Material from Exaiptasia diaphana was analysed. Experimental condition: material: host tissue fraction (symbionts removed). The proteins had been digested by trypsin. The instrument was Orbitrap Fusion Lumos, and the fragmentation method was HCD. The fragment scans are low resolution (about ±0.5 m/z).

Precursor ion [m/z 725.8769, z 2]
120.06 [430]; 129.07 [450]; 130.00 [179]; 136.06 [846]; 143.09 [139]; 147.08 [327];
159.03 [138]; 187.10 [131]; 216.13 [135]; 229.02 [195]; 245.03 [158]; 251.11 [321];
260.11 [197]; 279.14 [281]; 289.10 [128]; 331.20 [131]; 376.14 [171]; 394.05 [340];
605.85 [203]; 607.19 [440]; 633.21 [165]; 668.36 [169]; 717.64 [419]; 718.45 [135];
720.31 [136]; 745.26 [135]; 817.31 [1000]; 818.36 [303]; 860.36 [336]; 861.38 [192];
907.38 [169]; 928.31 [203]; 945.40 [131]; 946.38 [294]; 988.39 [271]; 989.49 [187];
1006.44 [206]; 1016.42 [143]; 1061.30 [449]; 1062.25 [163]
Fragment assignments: 147.08 y(1), 260.11 y(2), 331.20 y(3), 745.26 y(7), 860.36 y(8), 988.39 y(9), 668.36 y(12)++, 187.10 b(2), 129.07 y(1)-H2O, 159.03 a(2), 717.64 parent-NH3++, 120.06 imm F, 989.49 y(9) 13C
First choice: DAFEKDATIEALK [99%]
Chemical formula: C64H103N15O23
Theoretical neutral mass: 1449.7351 Da
Intensity explained: 31%
Bonds covered: 8 of 12
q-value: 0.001
Protein: Uncharacterized protein (A0A913WWE5)
Organism: Exaiptasia diaphana
Observed mass: 1449.739 Da
Residues whose order the peaks leave open: F3-E4, A7-E10